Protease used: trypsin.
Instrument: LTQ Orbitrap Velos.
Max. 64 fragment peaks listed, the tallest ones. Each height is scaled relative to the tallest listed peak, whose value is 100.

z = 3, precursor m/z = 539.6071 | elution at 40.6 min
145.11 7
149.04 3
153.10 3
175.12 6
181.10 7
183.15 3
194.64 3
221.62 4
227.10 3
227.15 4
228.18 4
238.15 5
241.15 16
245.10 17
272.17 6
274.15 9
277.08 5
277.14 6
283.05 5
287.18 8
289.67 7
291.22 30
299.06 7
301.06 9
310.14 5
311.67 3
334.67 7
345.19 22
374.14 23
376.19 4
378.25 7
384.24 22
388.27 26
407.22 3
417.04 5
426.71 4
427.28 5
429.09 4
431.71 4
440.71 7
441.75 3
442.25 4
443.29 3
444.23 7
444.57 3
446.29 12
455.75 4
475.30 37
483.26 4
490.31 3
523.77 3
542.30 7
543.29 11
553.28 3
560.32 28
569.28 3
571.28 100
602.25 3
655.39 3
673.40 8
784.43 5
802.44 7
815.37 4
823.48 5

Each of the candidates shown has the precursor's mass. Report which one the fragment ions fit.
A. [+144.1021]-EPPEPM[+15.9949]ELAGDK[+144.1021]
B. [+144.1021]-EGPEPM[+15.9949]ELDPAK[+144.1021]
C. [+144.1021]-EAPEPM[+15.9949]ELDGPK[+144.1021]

Final answer: C, [+144.1021]-EAPEPM[+15.9949]ELDGPK[+144.1021].

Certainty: 0.99
Matched peaks: 291.22 y(1), 388.27 y(2), 194.64 y(2) 2+, 560.32 y(4), 673.40 y(5), 802.44 y(6), 523.77 y(8) 2+, 274.15 b(1), 345.19 b(2), 571.28 b(4), 815.37 b(6), 427.28 y(3)-H2O, 542.30 y(4)-H2O, 543.29 y(4)-NH3, 655.39 y(5)-H2O, 784.43 y(6)-H2O, 553.28 b(4)-H2O, 227.10 internal PE, 245.10 internal PM[+15.9949], 277.08 internal M[+15.9949]E, 374.14 internal EPM[+15.9949], 602.25 internal PM[+15.9949]ELD, 145.11 tag ion